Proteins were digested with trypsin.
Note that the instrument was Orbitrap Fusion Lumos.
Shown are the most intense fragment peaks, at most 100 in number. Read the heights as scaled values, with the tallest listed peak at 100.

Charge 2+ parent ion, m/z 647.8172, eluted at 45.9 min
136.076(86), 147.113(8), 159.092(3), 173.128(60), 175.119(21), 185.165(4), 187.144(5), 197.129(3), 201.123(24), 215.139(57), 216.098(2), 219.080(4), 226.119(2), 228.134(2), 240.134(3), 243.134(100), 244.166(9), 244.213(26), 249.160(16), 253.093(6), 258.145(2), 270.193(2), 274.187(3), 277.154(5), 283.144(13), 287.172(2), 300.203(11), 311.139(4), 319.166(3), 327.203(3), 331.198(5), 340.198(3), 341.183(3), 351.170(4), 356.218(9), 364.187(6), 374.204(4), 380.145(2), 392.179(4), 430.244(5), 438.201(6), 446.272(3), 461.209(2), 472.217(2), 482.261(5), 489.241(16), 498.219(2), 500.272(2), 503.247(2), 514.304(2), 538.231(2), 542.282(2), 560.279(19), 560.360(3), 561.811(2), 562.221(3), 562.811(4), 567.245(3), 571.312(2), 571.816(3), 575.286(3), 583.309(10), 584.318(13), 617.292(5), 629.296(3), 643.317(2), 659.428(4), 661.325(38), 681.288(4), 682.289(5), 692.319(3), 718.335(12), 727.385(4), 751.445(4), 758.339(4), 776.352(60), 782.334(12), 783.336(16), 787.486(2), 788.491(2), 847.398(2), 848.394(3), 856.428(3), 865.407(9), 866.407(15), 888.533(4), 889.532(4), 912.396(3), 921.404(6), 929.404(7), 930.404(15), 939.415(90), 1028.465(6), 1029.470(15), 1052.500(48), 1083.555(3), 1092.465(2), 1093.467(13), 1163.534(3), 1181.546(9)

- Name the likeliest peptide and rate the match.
  LEIYDTAGQER (prob. 99%)

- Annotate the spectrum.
  y1+ 175.119, y4+ 489.241, y5+ 560.279, y6+ 661.325, y7+ 776.352, y8+ 939.415, y9+ 1052.500, y10+ 1181.546, b2+ 243.134, b3+ 356.218, y4-NH3+ 472.217, y6-H2O+ 643.317, y7-H2O+ 758.339, y8-H2O+ 921.404, y8-H2O++ 461.209, y10-H2O+ 1163.534, a2+ 215.139, internal IY-CO 249.160, internal IY 277.154, internal YDT 380.145, internal IYD 392.179, Y immonium 136.076
Likely interfering peptide: SLYFTNESGM(ox)K (2+), giving y1+ 147.113, b2+ 201.123, y3+ 351.170, b3+ 364.187, y4+ 438.201, y5+ 567.245, y6+ 681.288, y7+ 782.334, y8+ 929.404, y9+ 1092.465